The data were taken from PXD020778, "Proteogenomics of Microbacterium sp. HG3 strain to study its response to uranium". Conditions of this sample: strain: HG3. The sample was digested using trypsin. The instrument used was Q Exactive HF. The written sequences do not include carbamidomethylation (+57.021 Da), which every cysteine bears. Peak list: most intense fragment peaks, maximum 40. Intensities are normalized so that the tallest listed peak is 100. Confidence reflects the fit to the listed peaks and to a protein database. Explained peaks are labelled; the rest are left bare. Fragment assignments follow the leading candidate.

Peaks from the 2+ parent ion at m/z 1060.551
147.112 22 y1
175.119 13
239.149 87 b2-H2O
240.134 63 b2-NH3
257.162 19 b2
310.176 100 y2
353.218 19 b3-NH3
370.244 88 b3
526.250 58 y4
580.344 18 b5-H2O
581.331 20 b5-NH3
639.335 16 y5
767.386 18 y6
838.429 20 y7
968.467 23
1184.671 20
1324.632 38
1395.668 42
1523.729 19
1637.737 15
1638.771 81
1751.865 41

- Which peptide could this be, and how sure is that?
  QKIIDQANELEAQITDYK, probability 0.99

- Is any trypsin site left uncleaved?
  The missed-cleavage count is 1, with no cut after K2.

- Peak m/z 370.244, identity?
  The signal at m/z 370.244 corresponds to b3, namely the first 3 residues (QKI), charge 1+.